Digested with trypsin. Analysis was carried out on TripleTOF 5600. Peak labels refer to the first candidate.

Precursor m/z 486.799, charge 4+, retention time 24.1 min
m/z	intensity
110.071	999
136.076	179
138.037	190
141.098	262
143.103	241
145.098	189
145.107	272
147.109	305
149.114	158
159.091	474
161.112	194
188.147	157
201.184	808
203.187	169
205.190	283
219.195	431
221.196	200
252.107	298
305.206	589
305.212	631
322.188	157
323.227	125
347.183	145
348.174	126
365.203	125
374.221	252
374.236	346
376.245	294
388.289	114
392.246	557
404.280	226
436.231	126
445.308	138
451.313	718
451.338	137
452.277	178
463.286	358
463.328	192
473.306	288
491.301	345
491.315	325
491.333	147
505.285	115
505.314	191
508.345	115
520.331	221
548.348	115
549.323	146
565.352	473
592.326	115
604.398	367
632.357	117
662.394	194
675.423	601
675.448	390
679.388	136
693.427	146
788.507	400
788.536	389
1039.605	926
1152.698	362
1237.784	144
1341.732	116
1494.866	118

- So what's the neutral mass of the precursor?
  1943.167 Da, the result of (m/z minus 1.00728) times 4.

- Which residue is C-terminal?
  Lysine, K.

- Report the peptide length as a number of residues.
  Peptide length = 12 residues.

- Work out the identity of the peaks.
  imm H 110.071
b7+ 1039.605
y1+ 451.313
b4+ 675.423
b1+ 392.246
y2+ 565.352
b5+ 788.507
b3+ 604.398
b8+ 1152.698
b6++ 463.286
b2+ 491.315
b2-H2O+ 473.306
y9-NH3++ 662.394
y3+ 679.388

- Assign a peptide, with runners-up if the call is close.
  [iTRAQ8plex]-SVIALHNLINNK[iTRAQ8plex] [high, 99%]

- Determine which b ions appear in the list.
  b1, b2, b3, b4, b5, b6, b7 and b8.